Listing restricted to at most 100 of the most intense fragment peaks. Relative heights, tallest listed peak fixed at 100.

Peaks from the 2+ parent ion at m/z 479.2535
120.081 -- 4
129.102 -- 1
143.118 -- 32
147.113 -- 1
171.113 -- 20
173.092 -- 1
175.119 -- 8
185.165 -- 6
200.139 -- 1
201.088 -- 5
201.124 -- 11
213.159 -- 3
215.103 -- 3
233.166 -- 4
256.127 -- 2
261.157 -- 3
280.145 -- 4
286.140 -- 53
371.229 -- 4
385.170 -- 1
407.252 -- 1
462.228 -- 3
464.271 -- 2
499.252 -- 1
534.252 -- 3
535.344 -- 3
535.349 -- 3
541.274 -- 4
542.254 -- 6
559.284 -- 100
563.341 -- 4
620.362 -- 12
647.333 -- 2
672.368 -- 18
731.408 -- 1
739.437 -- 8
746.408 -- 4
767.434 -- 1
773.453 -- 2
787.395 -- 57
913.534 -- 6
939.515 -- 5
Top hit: AVDIPSAER
Estimated probability: 99%
PTMs: none
Chemical formula: C40H68N12O15
Monoisotopic mass: 956.4927 Da
Precursor error: -0.3 ppm
Bonds covered: 5 of 8
Neutral mass: 956.492 Da
Annotated peaks: a2 = 143.118 | b2 = 171.113 | int. AE-CO = 173.092 | y1 = 175.119 | int. AE = 201.088 | int. VD = 215.103 | int. PSA = 256.127 | y5++ = 280.145 | b3 = 286.140 | int. PSAE = 385.170 | y4 = 462.228 | y5-H2O = 541.274 | y5-NH3 = 542.254 | y5 = 559.284 | y6 = 672.368 | y7 = 787.395

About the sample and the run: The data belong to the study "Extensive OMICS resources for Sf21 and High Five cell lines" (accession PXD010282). Species listed for the study: Spodoptera frugiperda and Trichoplusia ni. The proteins underwent trypsin digestion. Fragments with a clear isotope pattern were recalculated as singly charged ions.